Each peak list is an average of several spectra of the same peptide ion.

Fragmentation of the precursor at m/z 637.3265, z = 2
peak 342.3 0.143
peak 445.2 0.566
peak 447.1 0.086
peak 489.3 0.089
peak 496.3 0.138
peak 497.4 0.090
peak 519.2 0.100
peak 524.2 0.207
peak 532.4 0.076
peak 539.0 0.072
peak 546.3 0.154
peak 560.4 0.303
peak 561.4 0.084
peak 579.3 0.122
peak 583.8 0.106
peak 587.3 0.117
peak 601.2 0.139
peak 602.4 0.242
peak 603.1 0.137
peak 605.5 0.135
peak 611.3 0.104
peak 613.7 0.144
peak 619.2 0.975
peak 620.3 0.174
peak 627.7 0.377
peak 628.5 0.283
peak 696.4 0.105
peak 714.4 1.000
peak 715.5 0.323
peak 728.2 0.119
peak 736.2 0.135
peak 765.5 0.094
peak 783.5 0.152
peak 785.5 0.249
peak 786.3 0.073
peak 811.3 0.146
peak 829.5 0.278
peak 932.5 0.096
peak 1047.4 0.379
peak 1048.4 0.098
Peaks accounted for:
mz,ion
342.3,b3
445.2,y4
489.3,b4
524.2,y10++
532.4,a5
546.3,y5
560.4,b5
561.4,b5 M+1
696.4,y7-H2O
714.4,y7
715.5,y7 M+1
728.2,b7
785.5,y8
811.3,b8-H2O
829.5,b8
932.5,y9
1047.4,y10
1048.4,y10 M+1
Suggested sequence: LLDM(+15.99)APATPNSK
Assignment confidence: 99%
Elemental formula: C54H92N14O19S
Monoisotopic mass: 1272.6384 Da
Protein's organism: Schizosaccharomyces pombe

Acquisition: Species sampled: Schizosaccharomyces pombe. These are CID spectra. The fragment scans are low resolution (about ±0.5 m/z).